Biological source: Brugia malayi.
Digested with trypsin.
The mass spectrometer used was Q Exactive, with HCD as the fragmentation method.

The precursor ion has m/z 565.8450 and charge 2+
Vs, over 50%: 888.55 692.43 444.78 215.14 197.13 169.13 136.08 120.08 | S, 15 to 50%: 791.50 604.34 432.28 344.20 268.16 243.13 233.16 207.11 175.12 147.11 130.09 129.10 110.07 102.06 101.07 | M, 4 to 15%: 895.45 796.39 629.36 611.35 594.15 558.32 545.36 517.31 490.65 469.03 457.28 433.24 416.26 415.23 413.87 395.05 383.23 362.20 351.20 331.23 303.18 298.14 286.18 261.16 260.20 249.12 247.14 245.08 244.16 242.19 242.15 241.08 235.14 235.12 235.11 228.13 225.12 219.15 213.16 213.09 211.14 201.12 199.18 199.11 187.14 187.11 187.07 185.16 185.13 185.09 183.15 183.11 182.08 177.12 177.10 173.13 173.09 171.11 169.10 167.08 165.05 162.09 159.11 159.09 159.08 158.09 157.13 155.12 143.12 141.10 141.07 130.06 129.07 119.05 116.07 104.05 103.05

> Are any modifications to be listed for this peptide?
No modification to report.

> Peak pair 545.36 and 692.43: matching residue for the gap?
For a gap of 147.07, the match is phenylalanine (F), with residue mass 147.07.

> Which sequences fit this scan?
LEPVFLTALK [99%]

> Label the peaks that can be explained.
E immonium 102.06 | F immonium 120.08 | y1-18 129.10 | y1-17 130.09 | y1 147.11 | a2 215.14 | b2-18 225.12 | y2-18 242.19 | b2 243.13 | y2 260.20 | int. LTA-18 268.16 | int. LTA 286.18 | y3 331.23 | int. PVF 344.20 | int. FLT 362.20 | y4 432.28 | int. FLTA 433.24 | y8^2+ 444.78 | int. PVFL 457.28 | y5 545.36 | int. PVFLT 558.32 | int. PVFLTA 629.36 | y6 692.43 | y7 791.50 | y8 888.55

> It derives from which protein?
Bm6680 (bma-gcn-1, A0A0H5SB85), residues 423 to 432.

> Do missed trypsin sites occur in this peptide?
Missed sites: 0.

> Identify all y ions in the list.
y1, y2, y3, y4, y5, y6, y7 and y8.

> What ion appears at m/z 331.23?
For m/z 331.23, the assignment is y3: the last 3 residues (ALK), charge 1+.